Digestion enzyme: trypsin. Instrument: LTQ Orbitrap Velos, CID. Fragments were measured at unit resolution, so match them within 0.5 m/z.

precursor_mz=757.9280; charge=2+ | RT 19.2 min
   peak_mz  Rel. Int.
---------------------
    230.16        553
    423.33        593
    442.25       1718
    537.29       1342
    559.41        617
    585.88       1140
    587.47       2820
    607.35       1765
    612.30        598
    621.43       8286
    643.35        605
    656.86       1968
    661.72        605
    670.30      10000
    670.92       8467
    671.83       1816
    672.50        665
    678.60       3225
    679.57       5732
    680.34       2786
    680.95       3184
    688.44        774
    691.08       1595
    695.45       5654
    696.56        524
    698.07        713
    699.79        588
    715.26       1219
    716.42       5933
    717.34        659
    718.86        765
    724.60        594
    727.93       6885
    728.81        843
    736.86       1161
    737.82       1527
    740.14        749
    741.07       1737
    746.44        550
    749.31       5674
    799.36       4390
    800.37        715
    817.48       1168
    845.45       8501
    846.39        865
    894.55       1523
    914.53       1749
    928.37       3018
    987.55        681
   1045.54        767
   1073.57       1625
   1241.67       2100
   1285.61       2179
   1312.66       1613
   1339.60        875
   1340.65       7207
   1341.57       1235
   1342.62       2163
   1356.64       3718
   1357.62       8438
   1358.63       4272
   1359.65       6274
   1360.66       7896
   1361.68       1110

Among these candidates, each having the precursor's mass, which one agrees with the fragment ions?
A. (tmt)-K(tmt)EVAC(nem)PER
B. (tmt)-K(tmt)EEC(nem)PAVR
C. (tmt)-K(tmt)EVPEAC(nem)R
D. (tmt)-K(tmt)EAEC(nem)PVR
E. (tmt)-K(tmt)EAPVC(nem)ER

Candidate B. In terms of matched b and y ions, the counts are 6 for A, 14 for B, 6 for C, 9 for D and 7 for E.

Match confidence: almost certain
Peak labels:
442.25: y4
670.30: y5
799.36: y6
928.37: y7
587.47: b1
716.42: b2
845.45: b3
1073.57: b4
537.29: b4^2+
585.88: b5^2+
1241.67: b6
621.43: b6^2+
1340.65: b7
670.92: b7^2+
559.41: a1
688.44: a2
817.48: a3
1045.54: a4
1312.66: a7
749.31: precursor-H2O^2+
717.34: b2 iso1
800.37: y6 iso1
846.39: b3 iso1
1341.57: b7 iso1